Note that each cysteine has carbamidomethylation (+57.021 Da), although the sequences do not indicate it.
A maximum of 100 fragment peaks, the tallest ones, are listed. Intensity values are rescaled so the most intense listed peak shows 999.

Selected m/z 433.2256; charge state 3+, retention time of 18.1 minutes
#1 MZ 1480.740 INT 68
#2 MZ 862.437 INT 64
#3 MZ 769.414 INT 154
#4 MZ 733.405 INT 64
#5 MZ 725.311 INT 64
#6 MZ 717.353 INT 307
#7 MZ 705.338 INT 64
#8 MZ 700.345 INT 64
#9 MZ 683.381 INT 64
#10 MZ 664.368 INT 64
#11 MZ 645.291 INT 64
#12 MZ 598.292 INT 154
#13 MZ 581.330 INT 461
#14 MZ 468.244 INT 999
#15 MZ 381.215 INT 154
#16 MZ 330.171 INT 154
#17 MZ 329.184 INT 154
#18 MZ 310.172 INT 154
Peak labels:
y_2 310.17
y_3 381.22
y_4 468.24
y_5 581.33
y_7 769.41
b_3 329.18
b_7 717.35
y_6-H2O 664.37
b_6-H2O 598.29
Candidate: KEAAESTLSAYK - 0.99
Chemical formula: C56H92N14O21; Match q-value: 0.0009; Order taken from the database: K1-A3, A4-E5, S6-T7, Y11-K12

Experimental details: The sample originates from Cicer arietinum. The sample: material: seed; extract: TiO2 phosphopeptide enrichment. The peptides come from proteins digested with trypsin. Instrument | TripleTOF 6600.